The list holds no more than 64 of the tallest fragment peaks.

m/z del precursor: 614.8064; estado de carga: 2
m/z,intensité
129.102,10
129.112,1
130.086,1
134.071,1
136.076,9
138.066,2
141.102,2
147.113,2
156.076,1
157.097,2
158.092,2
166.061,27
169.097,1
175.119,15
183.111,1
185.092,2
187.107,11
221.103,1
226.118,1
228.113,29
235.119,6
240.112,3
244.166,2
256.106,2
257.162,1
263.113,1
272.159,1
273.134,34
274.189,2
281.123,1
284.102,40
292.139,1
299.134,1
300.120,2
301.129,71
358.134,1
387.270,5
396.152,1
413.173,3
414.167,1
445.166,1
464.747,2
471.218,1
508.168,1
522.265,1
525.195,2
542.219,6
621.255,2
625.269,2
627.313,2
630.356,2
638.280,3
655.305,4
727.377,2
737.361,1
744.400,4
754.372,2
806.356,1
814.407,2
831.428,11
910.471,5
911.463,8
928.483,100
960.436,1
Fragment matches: 175.119 y(1), 274.189 y(2), 387.270 y(3), 630.356 y(5), 744.400 y(6), 831.428 y(7), 928.483 y(8), 464.747 y(8) 2+, 301.129 b(2), 158.092 y(1)-NH3, 257.162 y(2)-NH3, 727.377 y(6)-NH3, 814.407 y(7)-NH3, 910.471 y(8)-H2O, 911.463 y(8)-NH3, 273.134 a(2), 157.097 internal PS-CO, 185.092 internal PS, 235.119 internal HP, 281.123 internal PSN-H2O, 299.134 internal PSN, 358.134 internal NNE, 445.166 internal SNNE, 471.218 internal NNEL, 542.219 internal PSNNE, 655.305 internal PSNNEL, 129.112 immonium R, 136.076 immonium Y
Call: YHPSNNELVR [99%]
Mods: none | Chemical formula: C53H81N17O17 | Cleavages seen: 7 of 9 | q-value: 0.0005 | Observed mass: 1227.598 Da | Peptide ends: one end was not made by the enzyme

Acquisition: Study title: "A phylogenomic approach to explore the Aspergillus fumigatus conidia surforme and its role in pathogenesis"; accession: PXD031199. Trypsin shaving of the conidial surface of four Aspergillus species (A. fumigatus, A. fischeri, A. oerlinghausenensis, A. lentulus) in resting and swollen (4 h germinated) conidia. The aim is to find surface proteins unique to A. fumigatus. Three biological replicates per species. Cleaved with trypsin. The spectra were recorded on Q Exactive HF.